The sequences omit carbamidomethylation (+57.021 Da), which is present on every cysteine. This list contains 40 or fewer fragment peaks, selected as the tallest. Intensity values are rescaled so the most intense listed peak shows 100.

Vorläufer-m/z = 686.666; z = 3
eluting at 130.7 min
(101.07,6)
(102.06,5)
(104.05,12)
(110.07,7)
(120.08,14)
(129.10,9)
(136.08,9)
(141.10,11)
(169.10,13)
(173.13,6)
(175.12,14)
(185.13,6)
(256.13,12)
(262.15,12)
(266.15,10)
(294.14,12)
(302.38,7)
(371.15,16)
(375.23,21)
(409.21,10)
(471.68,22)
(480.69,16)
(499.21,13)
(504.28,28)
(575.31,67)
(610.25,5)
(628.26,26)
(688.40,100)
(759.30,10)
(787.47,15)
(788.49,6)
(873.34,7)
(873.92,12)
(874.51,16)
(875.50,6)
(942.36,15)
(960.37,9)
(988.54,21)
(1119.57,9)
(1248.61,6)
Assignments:
| m/z | ion |
|---|---|
| 175.12 | y1 +R |
| 262.15 | y2 +S |
| 375.23 | y3 +L |
| 504.28 | y4 +E |
| 575.31 | y5 +A |
| 688.40 | y6 +L |
| 787.47 | y7 +V |
| 988.54 | y9 +NS |
| 1119.57 | y10 +M |
| 1248.61 | y11 +E |
| 873.92 | y16^2 |
| 409.21 | b4 |
| 294.14 | b3-18 |
| 141.10 | int PA-28 |
| 169.10 | int PA |
| 185.13 | int LA |
| 256.13 | int PAS |
| 371.15 | int PASD |
| 499.21 | int PASDQ |
| 628.26 | int PASDQE |
| 101.07 | immonium Q |
| 102.06 | immonium E |
| 104.05 | immonium M |
Leading candidate: (-17.03)-QTVPASDQEMNSVLAELSR - 0.99
Elemental formula: C85H140N24O33S
Matched intensity: 72%
Precursor neutral mass: 2056.976 Da
Stretches of unproven order: Q1-V3, A5-Q8, N11-S12

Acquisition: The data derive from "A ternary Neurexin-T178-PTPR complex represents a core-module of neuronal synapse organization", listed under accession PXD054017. Species in the dataset: Mus musculus and Rattus norvegicus. Sample conditions: material: brain membrane fraction; treatment: none (input membranes); method: Q Exactive HF-X, HCD top25. The digest was prepared with trypsin. Dissociation method: HCD.